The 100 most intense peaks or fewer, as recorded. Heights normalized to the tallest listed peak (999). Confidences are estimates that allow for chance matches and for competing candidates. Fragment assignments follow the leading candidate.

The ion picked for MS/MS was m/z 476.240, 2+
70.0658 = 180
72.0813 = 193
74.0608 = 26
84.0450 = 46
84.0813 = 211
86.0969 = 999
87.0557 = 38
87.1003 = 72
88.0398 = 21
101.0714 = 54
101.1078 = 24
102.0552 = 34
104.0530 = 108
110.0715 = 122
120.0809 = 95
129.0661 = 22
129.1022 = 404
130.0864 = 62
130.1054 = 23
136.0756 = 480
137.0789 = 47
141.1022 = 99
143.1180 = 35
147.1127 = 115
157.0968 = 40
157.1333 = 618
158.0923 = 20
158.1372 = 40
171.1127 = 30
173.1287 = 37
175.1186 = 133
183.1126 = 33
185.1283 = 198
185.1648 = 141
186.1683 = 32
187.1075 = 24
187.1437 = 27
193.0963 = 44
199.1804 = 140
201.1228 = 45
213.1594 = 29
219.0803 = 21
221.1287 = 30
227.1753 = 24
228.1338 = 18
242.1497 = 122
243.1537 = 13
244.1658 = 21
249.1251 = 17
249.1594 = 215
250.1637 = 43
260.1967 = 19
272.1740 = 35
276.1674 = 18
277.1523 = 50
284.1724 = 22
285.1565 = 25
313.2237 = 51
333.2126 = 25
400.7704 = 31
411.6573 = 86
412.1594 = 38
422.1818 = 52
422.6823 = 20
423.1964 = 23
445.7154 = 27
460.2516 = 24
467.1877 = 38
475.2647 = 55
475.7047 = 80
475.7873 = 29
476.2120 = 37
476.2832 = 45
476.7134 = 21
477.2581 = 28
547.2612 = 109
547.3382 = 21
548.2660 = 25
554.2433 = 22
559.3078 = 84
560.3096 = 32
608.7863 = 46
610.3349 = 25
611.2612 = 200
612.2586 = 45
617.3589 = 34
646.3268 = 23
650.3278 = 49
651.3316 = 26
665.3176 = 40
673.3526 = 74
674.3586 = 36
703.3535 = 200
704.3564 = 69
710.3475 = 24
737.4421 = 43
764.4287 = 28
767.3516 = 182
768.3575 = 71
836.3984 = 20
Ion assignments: 175.1186 (y1 +R); 276.1674 (y2 +T); 423.1964 (y3 +M[Oxidation]); 554.2433 (y4 +M); 611.2612 (y5 +G); 767.3516 (y7 +GV); 185.1283 (b2 +AI); 242.1497 (b3 +G); 158.0923 (y1-NH3); 547.2612 (y5-CH4SO); 703.3535 (y7-CH4SO); 157.1333 (a2); 72.0813 (immonium V); 74.0608 (immonium T); 86.0969 (immonium L/I); 104.0530 (immonium M); 87.1003 (immonium L/I 13C); 158.1372 (a2 13C); 243.1537 (b3 13C); 548.2660 (y5-CH4SO 13C); 704.3564 (y7-CH4SO 13C); 768.3575 (y7 13C)
Interpretation: AIGVGMM[Oxidation]TR
Confidence: 75%
Could also be: AIGVGM[Oxidation]MTR 25%
Same sequence; the site is what is uncertain.
From protein: Fatty acid-binding protein, muscle (100120312, A0A7M7G8K8)
Species: Nasonia vitripennis

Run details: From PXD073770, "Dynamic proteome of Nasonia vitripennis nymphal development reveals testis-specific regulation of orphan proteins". The specimen is from Nasonia vitripennis. The proteins underwent trypsin digestion. Data were collected on Q Exactive HF.